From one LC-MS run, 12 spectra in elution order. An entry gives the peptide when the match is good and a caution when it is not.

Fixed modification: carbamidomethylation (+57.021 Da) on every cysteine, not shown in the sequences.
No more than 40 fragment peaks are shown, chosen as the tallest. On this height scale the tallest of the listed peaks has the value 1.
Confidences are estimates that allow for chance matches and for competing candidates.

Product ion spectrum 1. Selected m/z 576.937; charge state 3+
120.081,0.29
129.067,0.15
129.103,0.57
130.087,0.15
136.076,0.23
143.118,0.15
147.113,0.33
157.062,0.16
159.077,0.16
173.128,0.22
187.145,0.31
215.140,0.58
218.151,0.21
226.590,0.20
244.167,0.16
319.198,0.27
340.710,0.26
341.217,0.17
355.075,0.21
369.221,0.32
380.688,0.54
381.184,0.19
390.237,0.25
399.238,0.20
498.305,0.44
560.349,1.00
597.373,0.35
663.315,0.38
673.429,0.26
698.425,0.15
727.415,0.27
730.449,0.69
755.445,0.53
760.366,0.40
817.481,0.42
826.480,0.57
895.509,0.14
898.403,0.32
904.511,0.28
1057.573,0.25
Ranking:
1. KSFAFDSDAPGAGMAEK - 90%
Calculated monoisotopic mass: 1727.7825 Da | Explained intensity: 23% | Neutral mass: 1727.789 Da | Residues the ladder does not order: K1-D8, G11-E16
Annotation: immonium F at 120.081; y(1)-H2O at 129.103; y(1)-NH3 at 130.087; y(1) at 147.113; y(8)++ at 380.688; y(7) at 663.315; y(8) at 760.366; b(8) at 898.403

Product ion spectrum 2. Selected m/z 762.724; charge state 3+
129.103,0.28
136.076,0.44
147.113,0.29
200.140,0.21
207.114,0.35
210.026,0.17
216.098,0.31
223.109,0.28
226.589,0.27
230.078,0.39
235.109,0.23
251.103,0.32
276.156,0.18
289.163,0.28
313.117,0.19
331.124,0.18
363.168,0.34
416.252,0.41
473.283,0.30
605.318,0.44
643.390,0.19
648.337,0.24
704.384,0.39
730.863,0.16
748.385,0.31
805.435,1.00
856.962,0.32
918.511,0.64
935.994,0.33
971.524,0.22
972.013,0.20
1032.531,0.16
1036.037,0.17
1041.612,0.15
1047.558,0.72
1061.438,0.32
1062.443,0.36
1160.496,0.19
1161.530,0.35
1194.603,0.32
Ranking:
1. TNEAGTPLRAPTTEVGLATACR - 90%
Calculated monoisotopic mass: 2285.1434 Da | Explained intensity: 17% | Neutral mass: 2285.150 Da | Residues the ladder does not order: T1-N2, G5-T6, P7-T12, T13-V15, G16-R22
Annotation: b(2) at 216.098; b(12)++ at 605.318; y(7) at 748.385; y(16)++ at 856.962; y(18)++ at 935.994; y(19)++ at 971.524; y(20)++ at 1036.037
Looks chimeric with: NDTM[+15.9949]ELTVTDIEK/2 at m/z 762.86, with y(1) at 147.113; b(2) at 230.078; y(2) at 276.156; b(3) at 331.124; y(6) at 704.384; y(7) at 805.435; y(8) at 918.511; y(9) at 1047.558; y(10) at 1194.603

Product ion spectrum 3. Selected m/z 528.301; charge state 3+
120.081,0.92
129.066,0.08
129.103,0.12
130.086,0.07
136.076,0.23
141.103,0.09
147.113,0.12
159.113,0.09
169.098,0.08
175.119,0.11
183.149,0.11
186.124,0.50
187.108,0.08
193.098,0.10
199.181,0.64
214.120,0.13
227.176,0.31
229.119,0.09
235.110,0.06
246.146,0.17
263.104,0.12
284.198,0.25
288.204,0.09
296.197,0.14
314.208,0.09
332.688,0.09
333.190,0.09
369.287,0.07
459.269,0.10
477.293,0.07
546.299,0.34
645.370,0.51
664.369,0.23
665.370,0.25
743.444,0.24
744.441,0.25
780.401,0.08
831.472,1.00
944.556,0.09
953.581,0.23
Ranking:
1. NVLDSTPLPTRLEK - 90%
Calculated monoisotopic mass: 1581.8726 Da | Explained intensity: 24% | Neutral mass: 1581.881 Da | Residues the ladder does not order: N1-V2, L3-T6, P7-L8, P9-E13
Annotation: y(1)-H2O at 129.103; y(1)-NH3 at 130.086; y(1) at 147.113; a(2) at 186.124; b(2) at 214.120; y(8)++ at 477.293; b(12)-H2O++ at 645.370; y(6) at 743.444; y(8) at 953.581

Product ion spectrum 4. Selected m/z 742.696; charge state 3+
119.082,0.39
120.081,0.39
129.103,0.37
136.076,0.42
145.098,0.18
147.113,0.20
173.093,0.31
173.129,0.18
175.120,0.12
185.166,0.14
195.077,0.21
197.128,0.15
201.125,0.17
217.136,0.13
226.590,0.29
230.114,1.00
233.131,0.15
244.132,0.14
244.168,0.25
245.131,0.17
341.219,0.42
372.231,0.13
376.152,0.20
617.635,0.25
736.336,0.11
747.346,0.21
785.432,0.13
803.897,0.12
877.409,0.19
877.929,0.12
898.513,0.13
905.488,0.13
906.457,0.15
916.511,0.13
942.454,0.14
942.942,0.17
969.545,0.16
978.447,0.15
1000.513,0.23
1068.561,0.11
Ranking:
1. TQLPYDYYYLNYCKPPK - 90%
Calculated monoisotopic mass: 2225.0503 Da | Explained intensity: 36% | Neutral mass: 2225.066 Da | Residues the ladder does not order: T1-Q2, P4-L10, N11-K14
Annotation: y(1)-H2O at 129.103; immonium Y at 136.076; y(1) at 147.113; b(2) at 230.114; y(2) at 244.168; y(3) at 341.219; internal PYD at 376.152; y(7) at 906.457; y(14)++ at 942.454

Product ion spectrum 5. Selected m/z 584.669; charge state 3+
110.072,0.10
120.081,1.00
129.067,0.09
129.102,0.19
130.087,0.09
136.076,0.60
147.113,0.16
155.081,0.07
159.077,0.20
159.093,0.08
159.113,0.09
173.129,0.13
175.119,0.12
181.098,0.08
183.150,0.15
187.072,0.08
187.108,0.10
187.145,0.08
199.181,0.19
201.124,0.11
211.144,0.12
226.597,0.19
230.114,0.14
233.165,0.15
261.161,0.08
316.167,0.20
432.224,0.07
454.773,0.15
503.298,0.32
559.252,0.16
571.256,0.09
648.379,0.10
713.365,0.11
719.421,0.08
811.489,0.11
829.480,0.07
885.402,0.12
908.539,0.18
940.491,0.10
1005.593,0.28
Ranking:
1. VSFITGAAPPPAHVIFK - 90%
Calculated monoisotopic mass: 1750.9770 Da | Explained intensity: 56% | Neutral mass: 1750.985 Da | Residues the ladder does not order: V1-S2, F3-A8, P11-F16
Annotation: immonium H at 110.072; immonium F at 120.081; internal GA at 129.067; y(1)-H2O at 129.102; y(1)-NH3 at 130.087; y(1) at 147.113; internal TG at 159.077; a(2) at 159.113; b(2) at 187.108; internal TGA at 230.114; internal FI-CO at 233.165; internal FI at 261.161; b(3)-H2O at 316.167; y(8)++ at 454.773; y(9)++ at 503.298; y(7) at 811.489; y(8) at 908.539; y(9) at 1005.593

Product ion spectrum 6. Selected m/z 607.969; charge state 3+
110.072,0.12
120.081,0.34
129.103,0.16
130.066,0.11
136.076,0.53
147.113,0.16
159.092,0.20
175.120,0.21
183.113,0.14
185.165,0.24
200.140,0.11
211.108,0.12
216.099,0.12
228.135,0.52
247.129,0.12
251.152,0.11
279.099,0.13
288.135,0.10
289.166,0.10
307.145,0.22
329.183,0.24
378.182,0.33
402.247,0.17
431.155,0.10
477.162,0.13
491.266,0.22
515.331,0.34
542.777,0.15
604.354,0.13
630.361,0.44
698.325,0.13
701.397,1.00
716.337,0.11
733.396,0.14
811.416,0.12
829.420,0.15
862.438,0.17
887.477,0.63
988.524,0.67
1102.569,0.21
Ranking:
1. LHTNYSLMEELIACK - 99%
Calculated monoisotopic mass: 1820.8801 Da | Explained intensity: 30% | Neutral mass: 1820.885 Da | Residues the ladder does not order: L1-H2, T3-S6
Annotation: immonium H at 110.072; y(1)-H2O at 129.103; immonium Y at 136.076; y(1) at 147.113; b(2) at 251.152; y(2) at 307.145; y(3) at 378.182; y(4) at 491.266; y(5) at 604.354; b(6)-H2O at 698.325; b(6) at 716.337; y(6) at 733.396; b(7)-H2O at 811.416; b(7) at 829.420; y(7) at 862.438

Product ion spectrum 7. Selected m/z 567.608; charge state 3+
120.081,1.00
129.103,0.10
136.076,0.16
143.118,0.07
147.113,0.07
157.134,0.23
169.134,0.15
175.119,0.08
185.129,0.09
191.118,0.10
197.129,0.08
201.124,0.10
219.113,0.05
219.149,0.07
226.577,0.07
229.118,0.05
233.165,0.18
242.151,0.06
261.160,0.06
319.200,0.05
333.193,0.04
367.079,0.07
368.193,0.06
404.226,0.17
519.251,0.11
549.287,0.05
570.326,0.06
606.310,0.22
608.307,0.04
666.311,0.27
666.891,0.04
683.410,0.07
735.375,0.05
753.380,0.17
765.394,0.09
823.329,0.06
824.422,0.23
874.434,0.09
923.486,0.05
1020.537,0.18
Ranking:
1. FLSEACDLVFDAASR - 99%
Calculated monoisotopic mass: 1699.7876 Da | Explained intensity: 45% | Neutral mass: 1699.802 Da | Residues the ladder does not order: F1-L2, S3-D7, A13-S14
Annotation: immonium F at 120.081; y(1) at 175.119; internal LS at 201.124; internal DL at 229.118; a(2) at 233.165; b(2) at 261.160; y(3) at 333.193; y(4) at 404.226; y(5) at 519.251; y(6) at 666.311; y(7) at 765.394; b(7) at 823.329
Looks chimeric with: ALGLQSLPVAFGTETAK/3 at m/z 568.32, with y(1) at 147.113; b(2) at 185.129; b(3) at 242.151; y(3) at 319.200; y(5) at 549.287; b(6) at 570.326; y(6) at 606.310; b(7) at 683.410; y(7) at 753.380; y(8) at 824.422; y(9) at 923.486; y(10) at 1020.537

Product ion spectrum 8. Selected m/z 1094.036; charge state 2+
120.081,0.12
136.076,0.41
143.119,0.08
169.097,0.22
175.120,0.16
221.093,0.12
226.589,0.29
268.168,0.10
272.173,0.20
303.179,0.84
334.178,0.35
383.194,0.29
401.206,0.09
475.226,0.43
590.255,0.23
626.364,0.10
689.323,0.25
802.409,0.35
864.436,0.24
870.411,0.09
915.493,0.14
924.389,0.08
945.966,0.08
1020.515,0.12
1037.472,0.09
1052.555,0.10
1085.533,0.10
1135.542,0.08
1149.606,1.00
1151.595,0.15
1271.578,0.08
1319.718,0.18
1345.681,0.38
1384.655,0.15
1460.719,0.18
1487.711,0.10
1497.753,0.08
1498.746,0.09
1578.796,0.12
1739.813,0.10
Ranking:
1. LTDAVTVADNGVLYFTDASSK - 60%
2. PAFFGGPMM[+15.9949]QPGQQGPRPGGR as its M+1 isotope - 10%
The evidence is split between these peptides.
Neutral mass: 2186.057 Da
Annotation for the leading candidate: immonium F at 120.081; immonium Y at 136.076; b(4)-H2O at 383.194; b(4) at 401.206; precursor-NH3++ at 1085.533; y(14) at 1487.711

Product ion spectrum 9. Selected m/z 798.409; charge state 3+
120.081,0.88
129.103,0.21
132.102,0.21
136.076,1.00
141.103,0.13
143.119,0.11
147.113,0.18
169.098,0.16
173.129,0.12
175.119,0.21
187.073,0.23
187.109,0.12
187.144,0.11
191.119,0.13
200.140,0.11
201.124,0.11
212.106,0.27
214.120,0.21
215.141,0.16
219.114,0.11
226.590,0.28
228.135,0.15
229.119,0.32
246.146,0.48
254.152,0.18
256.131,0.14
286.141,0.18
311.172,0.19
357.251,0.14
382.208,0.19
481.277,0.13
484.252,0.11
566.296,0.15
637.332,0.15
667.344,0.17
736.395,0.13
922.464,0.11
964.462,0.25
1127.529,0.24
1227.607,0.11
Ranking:
1. ITGITGYEEYPASPNVAVGEVNL - 60%
Neutral mass: 2392.205 Da
Annotation: y(1) at 132.102; immonium Y at 136.076; a(2) at 187.144; b(2) at 215.141; y(2)-H2O at 228.135; y(2)-NH3 at 229.119; y(2) at 246.146; b(3)-H2O at 254.152; internal PAS at 256.131; internal VGE at 286.141; internal PNV at 311.172; internal PNVA at 382.208; internal PNVAV at 481.277; internal PASPNV at 566.296; b(9) at 964.462; b(10) at 1127.529

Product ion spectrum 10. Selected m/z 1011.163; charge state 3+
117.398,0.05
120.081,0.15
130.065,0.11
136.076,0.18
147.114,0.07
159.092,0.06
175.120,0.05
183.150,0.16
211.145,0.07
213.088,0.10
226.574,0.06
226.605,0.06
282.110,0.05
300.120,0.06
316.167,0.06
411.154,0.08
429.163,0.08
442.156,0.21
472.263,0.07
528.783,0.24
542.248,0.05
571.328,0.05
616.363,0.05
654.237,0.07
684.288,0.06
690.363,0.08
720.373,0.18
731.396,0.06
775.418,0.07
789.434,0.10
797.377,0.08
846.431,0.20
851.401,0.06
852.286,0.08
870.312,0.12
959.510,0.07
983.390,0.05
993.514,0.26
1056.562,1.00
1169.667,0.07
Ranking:
1. AFPLGGFVGFPDNDPDSEIPIDDENLLK - 90%
Calculated monoisotopic mass: 3030.4498 Da | Explained intensity: 70% | Neutral mass: 3030.467 Da | Residues the ladder does not order: A1-P3, L4-F7, G9-F10, P11-I19, E24-L27
Annotation: immonium F at 120.081; y(1) at 147.114; internal PL-CO at 183.150; internal PL at 211.145; internal PD at 213.088; internal PDS-H2O at 282.110; internal PDS at 300.120; b(3) at 316.167; internal PDSE at 429.163; internal PDND at 442.156; y(9)++ at 528.783; internal PDSEI at 542.248; internal PLGGFV at 571.328; y(5) at 616.363; internal PDNDPD at 654.237; internal PIDDEN at 684.288; b(7) at 690.363; y(6) at 731.396; b(8) at 789.434; y(7) at 846.431; y(8) at 959.510; b(10) at 993.514; y(9) at 1056.562

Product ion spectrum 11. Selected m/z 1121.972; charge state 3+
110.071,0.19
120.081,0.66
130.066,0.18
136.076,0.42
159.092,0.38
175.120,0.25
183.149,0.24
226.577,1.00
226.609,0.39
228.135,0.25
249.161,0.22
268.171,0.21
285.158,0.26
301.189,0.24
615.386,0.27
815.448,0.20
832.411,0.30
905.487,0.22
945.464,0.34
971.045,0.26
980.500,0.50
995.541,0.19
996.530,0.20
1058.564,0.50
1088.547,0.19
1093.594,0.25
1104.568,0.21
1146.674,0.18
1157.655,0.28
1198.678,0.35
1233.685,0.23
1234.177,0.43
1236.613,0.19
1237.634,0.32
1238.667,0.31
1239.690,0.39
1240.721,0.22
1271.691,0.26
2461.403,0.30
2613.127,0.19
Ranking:
1. GQVLLATVNEATIIPFISGQLNNLELAVNLAK - 60%
Neutral mass: 3362.894 Da
Annotation: immonium F at 120.081; b(3) at 285.158; y(6) at 615.386; y(18)++ at 971.045; y(11) at 1198.678

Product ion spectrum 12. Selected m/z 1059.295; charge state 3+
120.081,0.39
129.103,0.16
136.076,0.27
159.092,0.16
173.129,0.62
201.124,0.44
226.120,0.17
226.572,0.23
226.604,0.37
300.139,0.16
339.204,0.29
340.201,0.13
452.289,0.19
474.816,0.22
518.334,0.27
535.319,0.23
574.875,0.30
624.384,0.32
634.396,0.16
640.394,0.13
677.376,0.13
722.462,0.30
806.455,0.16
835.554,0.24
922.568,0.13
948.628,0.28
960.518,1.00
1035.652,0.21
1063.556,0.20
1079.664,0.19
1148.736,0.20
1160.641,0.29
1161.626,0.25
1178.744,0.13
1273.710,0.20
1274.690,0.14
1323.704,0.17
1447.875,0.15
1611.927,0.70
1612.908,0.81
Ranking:
1. TVPNKLLGVLLMVSVPAGLLTVPFLENVNK - 90%
Calculated monoisotopic mass: 3174.8454 Da | Explained intensity: 55% | Neutral mass: 3174.863 Da | Residues the ladder does not order: T1-V2, P3-V9, V13-V15, P16-L19, T21-V22, P23-K30
Annotation: immonium F at 120.081; y(1)-H2O at 129.103; a(2) at 173.129; b(2) at 201.124; internal PAG at 226.120; internal PAGL at 339.204; internal PNK at 340.201; internal PAGLL at 452.289; b(10)++ at 518.334; b(11)++ at 574.875; b(12)++ at 640.394; y(15)++ at 806.455; b(9) at 922.568; y(8) at 960.518; b(10) at 1035.652; b(11) at 1148.736; y(10) at 1160.641; y(11) at 1273.710; b(14)-H2O at 1447.875; y(15) at 1611.927

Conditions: Sample: Arabidopsis thaliana. Sample details: strain: Col-0; genotype: wild type; treatment: 15N metabolic labelling. The enzyme used for digestion was trypsin. Run on Orbitrap Exploris 240, fragmented with HCD.